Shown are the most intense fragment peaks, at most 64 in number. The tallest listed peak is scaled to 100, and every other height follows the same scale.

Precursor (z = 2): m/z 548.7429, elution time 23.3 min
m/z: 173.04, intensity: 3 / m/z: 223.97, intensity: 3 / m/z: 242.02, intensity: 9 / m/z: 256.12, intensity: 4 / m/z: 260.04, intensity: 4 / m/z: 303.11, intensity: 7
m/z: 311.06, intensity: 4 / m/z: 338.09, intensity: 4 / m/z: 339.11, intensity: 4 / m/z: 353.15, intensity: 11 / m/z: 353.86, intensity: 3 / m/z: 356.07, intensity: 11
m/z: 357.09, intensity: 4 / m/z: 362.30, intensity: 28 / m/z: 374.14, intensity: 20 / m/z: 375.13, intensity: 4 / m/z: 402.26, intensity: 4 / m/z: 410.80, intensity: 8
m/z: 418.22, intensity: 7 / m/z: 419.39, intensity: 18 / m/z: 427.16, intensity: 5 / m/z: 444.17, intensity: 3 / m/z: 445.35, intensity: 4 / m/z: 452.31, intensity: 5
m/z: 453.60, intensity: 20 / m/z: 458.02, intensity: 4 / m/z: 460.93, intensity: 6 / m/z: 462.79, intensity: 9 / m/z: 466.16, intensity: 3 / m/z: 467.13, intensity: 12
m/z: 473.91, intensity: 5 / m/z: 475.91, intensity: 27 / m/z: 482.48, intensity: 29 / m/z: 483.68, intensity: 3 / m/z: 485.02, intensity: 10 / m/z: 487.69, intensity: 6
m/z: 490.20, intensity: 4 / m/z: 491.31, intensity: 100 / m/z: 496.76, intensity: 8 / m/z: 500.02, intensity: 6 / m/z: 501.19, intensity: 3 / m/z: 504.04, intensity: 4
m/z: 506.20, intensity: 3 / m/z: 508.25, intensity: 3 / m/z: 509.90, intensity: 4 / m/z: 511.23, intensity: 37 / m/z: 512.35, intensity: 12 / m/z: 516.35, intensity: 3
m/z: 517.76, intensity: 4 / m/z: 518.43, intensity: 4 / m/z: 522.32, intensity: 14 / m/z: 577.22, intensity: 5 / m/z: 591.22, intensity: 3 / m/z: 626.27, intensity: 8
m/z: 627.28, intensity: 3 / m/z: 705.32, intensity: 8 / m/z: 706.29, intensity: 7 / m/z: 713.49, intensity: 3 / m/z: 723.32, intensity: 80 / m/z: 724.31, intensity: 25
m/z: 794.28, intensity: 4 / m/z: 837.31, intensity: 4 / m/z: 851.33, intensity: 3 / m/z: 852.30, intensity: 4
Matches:
  DGSNPDHARQ: 99%
Precursor error: +1.7 ppm
Matched intensity: 62%
Backbone bonds with an ion: 8 of 9
Source protein: Catalase (cta1, P55306)
Position in protein: 240-249
Protein's organism: Schizosaccharomyces pombe
Order not fixed by the main ion series: H7-A8
Fragment assignments: 303.11 is y2, 511.23 is y4, 626.27 is y5, 723.32 is y6, 837.31 is y7, 419.39 is y7 2+, 462.79 is y8 2+, 491.31 is y9 2+, 173.04 is b2, 260.04 is b3, 794.28 is b8, 475.91 is b9 2+, 242.02 is b3-H2O, 356.07 is b4-H2O, 353.15 is y6-H2O 2+ or b7-H2O 2+, 362.30 is y6 2+ or b7 2+, 374.14 is b4 or y3, 512.35 is y4 isotope, 627.28 is y5 isotope, 724.31 is y6 isotope

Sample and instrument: The material is from Schizosaccharomyces pombe OY26. The sample: strain: oy26; material: whole cell lysate; extract: in-gel digest with AspN. Protein digestion was performed with Asp-N. Measured on LTQ Orbitrap Elite (CID). The fragment scans are low resolution (about ±0.5 m/z).